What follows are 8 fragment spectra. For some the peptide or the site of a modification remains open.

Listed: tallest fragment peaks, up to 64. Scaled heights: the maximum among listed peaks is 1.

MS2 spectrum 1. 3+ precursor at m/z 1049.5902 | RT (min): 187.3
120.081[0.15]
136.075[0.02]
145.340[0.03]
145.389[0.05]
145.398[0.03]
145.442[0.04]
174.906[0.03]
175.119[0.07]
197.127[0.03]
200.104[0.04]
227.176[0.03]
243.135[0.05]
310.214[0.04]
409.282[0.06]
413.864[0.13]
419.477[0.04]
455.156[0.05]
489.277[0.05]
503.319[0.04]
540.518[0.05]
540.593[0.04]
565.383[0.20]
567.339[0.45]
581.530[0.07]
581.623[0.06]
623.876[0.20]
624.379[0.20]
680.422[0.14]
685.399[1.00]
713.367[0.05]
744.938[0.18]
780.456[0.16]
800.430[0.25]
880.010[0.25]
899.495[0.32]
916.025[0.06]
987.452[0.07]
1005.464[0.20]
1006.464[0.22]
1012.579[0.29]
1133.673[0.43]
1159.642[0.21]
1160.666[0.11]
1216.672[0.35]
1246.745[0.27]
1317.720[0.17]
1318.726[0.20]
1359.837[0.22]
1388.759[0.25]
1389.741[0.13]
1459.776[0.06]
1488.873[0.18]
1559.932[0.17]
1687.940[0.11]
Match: [Delta:H(2)C(2)]-IGLVRPGTALELLEAQAATGFIVDPVSNLR, 75%
Peak assignments:
- 685.40: y6
- 567.34: b11(2+)
- 1133.67: b11
- 1216.67: y11
- 899.50: y8
- 1012.58: y9
- 1246.75: b12
- 880.01: b17(2+)
- 800.43: y7
- 1388.76: y13
- 1359.84: b13
- 1159.64: y10
- 624.38: b12(2+) 13C
- 565.38: b5
- 1318.73: y12 13C
- 623.88: b12(2+)
- 1488.87: b14
- 744.94: b14(2+)
- 1317.72: y12
- 1559.93: b15
- 780.46: b15(2+)
- 120.08: imm F
- 680.42: b13(2+)
- 175.12: y1
- 1459.78: y14
- 409.28: b4
- 243.14: internal-LE
- 489.28: y4
- 200.10: internal-AQ
- 310.21: b3
- 227.18: internal-LL
- 197.13: b2

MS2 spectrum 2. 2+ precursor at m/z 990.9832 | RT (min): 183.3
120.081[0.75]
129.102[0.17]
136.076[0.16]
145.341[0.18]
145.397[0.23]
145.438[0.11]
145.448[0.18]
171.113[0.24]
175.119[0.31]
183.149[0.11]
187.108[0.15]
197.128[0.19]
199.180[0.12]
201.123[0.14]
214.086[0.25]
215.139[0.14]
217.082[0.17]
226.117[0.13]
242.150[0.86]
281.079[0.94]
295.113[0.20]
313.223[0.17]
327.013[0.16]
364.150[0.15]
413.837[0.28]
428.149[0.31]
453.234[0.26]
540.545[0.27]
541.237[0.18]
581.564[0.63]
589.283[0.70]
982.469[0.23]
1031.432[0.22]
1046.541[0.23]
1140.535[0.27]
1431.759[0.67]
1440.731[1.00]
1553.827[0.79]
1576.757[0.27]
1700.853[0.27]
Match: IGAVEEELNRVTELFM[Oxidation]D, 90%
Formula: C85H137N21O31S
Explained intensity: 51%
Bonds covered: 6 of 16
Taxon: Homo sapiens
Peak assignments:
- 1440.73: b13
- 281.08: y2
- 242.15: b3
- 1553.83: b14
- 120.08: imm F
- 428.15: y3
- 1140.54: y9
- 1576.76: y13-CH4SO
- 171.11: b2
- 982.47: prec-NH3(2+)
- 295.11: internal-FM[Oxidation]
- 541.24: y4
- 217.08: y2-CH4SO
- 364.15: y3-CH4SO
- 201.12: internal-VT

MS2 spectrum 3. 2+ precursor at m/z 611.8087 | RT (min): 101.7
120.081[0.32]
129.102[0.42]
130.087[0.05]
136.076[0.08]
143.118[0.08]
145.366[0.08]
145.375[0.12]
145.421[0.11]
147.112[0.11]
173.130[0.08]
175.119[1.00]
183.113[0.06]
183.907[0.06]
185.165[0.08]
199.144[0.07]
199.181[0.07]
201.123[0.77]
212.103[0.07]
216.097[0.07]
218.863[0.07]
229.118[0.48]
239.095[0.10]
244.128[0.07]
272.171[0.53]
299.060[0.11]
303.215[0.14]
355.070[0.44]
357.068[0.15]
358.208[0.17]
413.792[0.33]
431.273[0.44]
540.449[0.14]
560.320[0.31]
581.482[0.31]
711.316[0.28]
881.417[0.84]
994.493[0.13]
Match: DLLGLC[Trioxidation]EQKR, 90%
Formula: C49H87N15O19S
Explained intensity: 50%
Bonds covered: 7 of 9
Taxon: Homo sapiens
Peak assignments:
- 175.12: y1
- 881.42: y7
- 201.12: a2
- 229.12: b2
- 431.27: y3
- 560.32: y4
- 711.32: y5
- 303.22: y2
- 994.49: y8

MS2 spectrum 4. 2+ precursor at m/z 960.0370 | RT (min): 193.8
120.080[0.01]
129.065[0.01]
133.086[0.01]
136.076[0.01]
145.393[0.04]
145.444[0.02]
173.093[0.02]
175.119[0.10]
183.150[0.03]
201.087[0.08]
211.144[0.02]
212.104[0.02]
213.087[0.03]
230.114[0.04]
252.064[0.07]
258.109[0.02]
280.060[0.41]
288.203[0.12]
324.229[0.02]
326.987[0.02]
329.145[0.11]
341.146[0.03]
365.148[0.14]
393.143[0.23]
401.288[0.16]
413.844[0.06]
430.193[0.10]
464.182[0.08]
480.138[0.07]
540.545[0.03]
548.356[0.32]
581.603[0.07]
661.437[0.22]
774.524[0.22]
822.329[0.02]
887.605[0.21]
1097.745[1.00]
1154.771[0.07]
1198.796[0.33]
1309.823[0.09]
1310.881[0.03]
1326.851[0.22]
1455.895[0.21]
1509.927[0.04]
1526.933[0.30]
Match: C[Trioxidation]GAIAEQTPILLLFLLR, 85%
Formula: C87H147N21O25S
Explained intensity: 90%
Bonds covered: 13 of 16
Taxon: Homo sapiens
Peak assignments:
- 1097.75: y9
- 280.06: b3
- 1198.80: y10
- 548.36: y4
- 1526.93: y13
- 393.14: b4
- 774.52: y6
- 661.44: y5
- 1326.85: y11
- 887.61: y7
- 1455.90: y12
- 401.29: y3
- 365.15: a4
- 288.20: y2
- 329.15: internal-AEQ
- 430.19: internal-AEQT
- 175.12: y1
- 1309.82: y11-NH3
- 464.18: b5
- 201.09: internal-AE
- 252.06: a3
- 230.11: internal-QT
- 183.15: internal-PI-CO
- 822.33: b8
- 324.23: internal-PIL
- 258.11: internal-EQ
- 212.10: internal-QT-H2O
- 211.14: internal-PI
- 173.09: internal-AE-CO
- 129.07: internal-GA
- 120.08: imm F

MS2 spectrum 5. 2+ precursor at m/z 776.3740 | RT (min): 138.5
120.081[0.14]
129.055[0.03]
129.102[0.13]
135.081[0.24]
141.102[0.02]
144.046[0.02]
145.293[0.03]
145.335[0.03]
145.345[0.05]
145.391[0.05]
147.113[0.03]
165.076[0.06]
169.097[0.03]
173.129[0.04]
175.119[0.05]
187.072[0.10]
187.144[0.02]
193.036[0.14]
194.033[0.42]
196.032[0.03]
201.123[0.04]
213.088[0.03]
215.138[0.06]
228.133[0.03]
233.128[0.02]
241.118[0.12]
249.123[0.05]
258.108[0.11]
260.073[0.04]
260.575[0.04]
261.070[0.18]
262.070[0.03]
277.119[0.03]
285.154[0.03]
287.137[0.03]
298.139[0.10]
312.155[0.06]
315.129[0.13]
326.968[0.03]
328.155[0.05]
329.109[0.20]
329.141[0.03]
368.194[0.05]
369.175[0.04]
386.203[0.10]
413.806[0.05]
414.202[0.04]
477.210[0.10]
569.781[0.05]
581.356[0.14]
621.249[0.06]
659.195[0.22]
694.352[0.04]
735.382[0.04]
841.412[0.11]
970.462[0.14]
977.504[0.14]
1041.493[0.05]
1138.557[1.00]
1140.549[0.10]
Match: GEAGVPAEFSIW[Dioxidation]TR, 85%
Formula: C69H102N18O23
Explained intensity: 42%
Bonds covered: 9 of 13
Taxon: Homo sapiens
Peak assignments:
- 1138.56: y9
- 970.46: y7
- 120.08: imm F
- 315.13: b4
- 841.41: y6
- 258.11: b3
- 298.14: internal-PAE
- 477.21: y3-NH3
- 386.20: a5
- 187.07: b2
- 175.12: y1
- 1041.49: y8
- 569.78: y9(2+)
- 694.35: y5
- 414.20: b5
- 228.13: internal-AGV
- 287.14: a4

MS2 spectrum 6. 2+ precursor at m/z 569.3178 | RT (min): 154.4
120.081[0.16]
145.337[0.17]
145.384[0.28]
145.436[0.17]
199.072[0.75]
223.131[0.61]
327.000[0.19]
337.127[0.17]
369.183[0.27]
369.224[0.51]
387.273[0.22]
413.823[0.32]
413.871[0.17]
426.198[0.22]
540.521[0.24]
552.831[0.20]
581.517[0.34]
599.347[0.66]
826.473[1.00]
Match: [Delta:H(2)C(2)]-DGLGGLPDIVR, 90%
Explained intensity: 47%
Bonds covered: 6 of 10
Taxon: Homo sapiens
Peak assignments:
- 826.47: y8
- 199.07: b2
- 599.35: y5
- 369.18: b4
- 426.20: b5
- 387.27: y3

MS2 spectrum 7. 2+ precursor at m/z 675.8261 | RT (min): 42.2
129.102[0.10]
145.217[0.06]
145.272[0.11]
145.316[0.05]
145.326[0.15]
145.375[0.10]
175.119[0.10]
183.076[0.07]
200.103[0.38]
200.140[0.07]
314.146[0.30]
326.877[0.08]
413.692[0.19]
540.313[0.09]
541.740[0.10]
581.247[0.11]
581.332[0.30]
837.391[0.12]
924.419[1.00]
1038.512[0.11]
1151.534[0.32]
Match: AQNISSNANM[Dioxidation]LR, 35%
Peak assignments:
- 924.42: y8
- 200.10: b2
- 314.15: b3
- 837.39: y7
- 175.12: y1
- 183.08: b2-NH3

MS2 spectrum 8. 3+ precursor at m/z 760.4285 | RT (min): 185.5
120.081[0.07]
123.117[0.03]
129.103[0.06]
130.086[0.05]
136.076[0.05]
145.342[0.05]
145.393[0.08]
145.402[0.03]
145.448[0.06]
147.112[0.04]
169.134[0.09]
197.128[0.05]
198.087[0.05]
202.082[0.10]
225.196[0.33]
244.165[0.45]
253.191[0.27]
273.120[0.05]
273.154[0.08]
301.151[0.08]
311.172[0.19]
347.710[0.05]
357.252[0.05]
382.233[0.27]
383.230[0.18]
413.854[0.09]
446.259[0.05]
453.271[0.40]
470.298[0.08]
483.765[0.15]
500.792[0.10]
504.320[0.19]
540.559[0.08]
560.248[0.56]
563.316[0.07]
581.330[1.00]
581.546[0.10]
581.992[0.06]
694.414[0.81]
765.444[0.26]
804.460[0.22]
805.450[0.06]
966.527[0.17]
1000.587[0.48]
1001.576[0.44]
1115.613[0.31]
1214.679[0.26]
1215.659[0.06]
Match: [Delta:H(2)C(2)]-LLEAQIASGGVVDPVNSVFLPK, 90%
Explained intensity: 73%
Bonds covered: 15 of 21
Taxon: Homo sapiens
Peak assignments:
- 581.33: b5
- 694.41: b6
- 1000.59: y9
- 244.17: y2
- 453.27: b4
- 225.20: a2
- 1115.61: y10
- 382.23: b3
- 253.19: b2
- 1214.68: y11
- 765.44: b7
- 804.46: y7
- 311.17: internal-PVN
- 504.32: y4
- 966.53: b10
- 500.79: y9(2+)
- 202.08: internal-NS
- 169.13: internal-PV-CO
- 301.15: internal-VNS
- 120.08: imm F
- 563.32: b5-H2O
- 129.10: y1-H2O
- 357.25: y3
- 130.09: y1-NH3
- 273.12: internal-ASGG
- 197.13: internal-PV
- 147.11: y1

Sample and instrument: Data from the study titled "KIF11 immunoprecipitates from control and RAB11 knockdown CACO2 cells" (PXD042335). The sample was taken from Homo sapiens. Experimental condition: strain: Caco2; material: cell lysate immunoprecipitate; genotype: control; treatment: anti-KIF11 immunoprecipitation. The digestion used trypsin. Instrument used: Q Exactive HF. Fragmentation used: HCD.